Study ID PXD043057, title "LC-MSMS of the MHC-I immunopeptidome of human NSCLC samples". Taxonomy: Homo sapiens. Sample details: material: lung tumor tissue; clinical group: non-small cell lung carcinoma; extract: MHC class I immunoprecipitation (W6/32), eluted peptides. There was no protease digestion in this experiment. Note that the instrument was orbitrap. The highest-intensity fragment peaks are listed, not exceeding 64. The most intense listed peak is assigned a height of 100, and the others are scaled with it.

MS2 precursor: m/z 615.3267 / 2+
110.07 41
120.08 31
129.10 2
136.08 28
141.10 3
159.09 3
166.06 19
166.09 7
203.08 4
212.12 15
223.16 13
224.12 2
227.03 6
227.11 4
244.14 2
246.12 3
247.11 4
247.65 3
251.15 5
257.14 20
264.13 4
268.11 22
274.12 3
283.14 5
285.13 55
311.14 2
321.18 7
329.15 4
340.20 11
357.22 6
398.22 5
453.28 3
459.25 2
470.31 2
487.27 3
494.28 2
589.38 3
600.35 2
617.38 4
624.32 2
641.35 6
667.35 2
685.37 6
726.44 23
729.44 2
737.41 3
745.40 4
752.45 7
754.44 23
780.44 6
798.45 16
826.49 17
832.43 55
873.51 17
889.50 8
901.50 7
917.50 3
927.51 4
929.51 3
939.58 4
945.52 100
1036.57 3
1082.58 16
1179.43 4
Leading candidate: FHISRLFYF
ID confidence: 99%
Formula: C63H84N14O12 | Calculated mass: 1228.6393 Da | Precursor error: -0.4 ppm | Cleavages seen: 8 of 8 | From protein: Translocating chain-associated membrane protein 1 (TRAM1, Q15629) | Taxon: Homo sapiens | Order not fixed by the main ion series: none
Annotated peaks: y1 +F 166.09; y2 +Y 329.15; y5 +RLF 745.40; y6 +S 832.43; y7 +I 945.52; y8 +H 1082.58; b2 +FH 285.13; b3 +I 398.22; b5 +SR 641.35; b5 2+ 321.18; b6 +L 754.44; b7 +F 901.50; y2-H2O 311.14; y7-H2O 927.51; b5-NH3 624.32; b6-NH3 737.41; a2 257.14; a6 726.44; a7 873.51; int HI-CO 223.16; int SR 244.14; int HI 251.15; int ISR 357.22; int ISRL 470.31; int HISR 494.28; immonium H 110.07; immonium F 120.08; immonium Y 136.08